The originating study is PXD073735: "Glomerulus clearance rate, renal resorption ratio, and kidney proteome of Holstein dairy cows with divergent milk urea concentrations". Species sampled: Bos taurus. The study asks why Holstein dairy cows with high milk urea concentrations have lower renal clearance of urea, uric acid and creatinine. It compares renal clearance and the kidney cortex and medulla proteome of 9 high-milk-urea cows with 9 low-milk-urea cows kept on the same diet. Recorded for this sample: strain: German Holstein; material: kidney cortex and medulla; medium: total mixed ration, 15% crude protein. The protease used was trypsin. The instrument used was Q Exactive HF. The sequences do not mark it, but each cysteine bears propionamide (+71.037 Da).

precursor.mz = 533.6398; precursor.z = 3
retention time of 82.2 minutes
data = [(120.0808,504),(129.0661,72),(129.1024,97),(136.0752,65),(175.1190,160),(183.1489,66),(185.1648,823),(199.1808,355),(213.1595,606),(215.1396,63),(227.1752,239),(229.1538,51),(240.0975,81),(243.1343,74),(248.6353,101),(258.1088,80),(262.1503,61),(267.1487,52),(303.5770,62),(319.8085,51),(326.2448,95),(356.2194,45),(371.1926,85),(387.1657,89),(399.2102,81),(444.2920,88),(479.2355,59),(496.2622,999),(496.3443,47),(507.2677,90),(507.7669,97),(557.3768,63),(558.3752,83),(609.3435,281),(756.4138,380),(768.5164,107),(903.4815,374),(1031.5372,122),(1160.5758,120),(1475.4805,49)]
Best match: VLLLEQFFLPHSR
Conf.: 0.99
Molecular formula: C77H119N19O18
Calculated mass: 1597.8980 Da
Matched intensity: 85%
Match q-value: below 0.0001
Protein match: Peroxisomal sarcosine oxidase (PIPOX, Q29RU9)
Residues: 33-45
Organism: Bos taurus
Neutral mass: 1597.898 Da
Order not fixed by the main ion series: V1-L2
Explained peaks: 120.0808 is immonium F, 175.1190 is y1, 185.1648 is a2, 199.1808 is internal LL-CO, 213.1595 is b2, 215.1396 is internal LE-CO, 227.1752 is internal LL, 240.0975 is internal EQ-H2O, 243.1343 is internal LE, 248.6353 is y4++, 258.1088 is internal EQ, 262.1503 is y2, 326.2448 is b3, 356.2194 is internal LLE, 371.1926 is internal LEQ, 399.2102 is y3, 479.2355 is y4-NH3, 496.2622 is y4, 507.2677 is y8-H2O++, 507.7669 is y8-NH3++, 609.3435 is y5, 756.4138 is y6, 903.4815 is y7, 1031.5372 is y8, 1160.5758 is y9